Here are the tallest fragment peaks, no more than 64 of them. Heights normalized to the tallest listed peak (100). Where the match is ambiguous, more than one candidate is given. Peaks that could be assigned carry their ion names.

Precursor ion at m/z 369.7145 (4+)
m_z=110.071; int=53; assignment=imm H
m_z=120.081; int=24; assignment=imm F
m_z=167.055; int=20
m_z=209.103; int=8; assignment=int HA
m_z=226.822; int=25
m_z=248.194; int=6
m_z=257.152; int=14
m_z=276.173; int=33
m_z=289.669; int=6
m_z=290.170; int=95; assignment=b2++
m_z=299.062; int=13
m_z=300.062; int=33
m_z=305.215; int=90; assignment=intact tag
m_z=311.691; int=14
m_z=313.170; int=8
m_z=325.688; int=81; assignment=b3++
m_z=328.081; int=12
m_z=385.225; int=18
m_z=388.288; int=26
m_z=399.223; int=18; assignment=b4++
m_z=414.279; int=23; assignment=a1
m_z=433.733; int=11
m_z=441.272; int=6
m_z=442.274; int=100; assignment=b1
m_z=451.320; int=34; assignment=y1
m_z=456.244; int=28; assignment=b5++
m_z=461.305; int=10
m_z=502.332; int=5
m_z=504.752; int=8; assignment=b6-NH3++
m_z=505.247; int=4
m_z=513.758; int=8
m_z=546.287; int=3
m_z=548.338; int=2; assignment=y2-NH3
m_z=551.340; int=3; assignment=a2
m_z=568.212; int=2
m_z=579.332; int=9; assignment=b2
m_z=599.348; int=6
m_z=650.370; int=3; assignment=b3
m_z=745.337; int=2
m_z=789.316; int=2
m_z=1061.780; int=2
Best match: [+304.2071]-HHAFNNK[+304.2071], firm
Modifications: a TMTpro tag on the N-terminus and a TMTpro tag on K7
Chemical formula: C54[13C]14H104N16[15N]4O16
Explained intensity: 67%
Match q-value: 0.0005

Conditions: The digesting enzyme was trypsin. Note that the instrument was Orbitrap Fusion Lumos.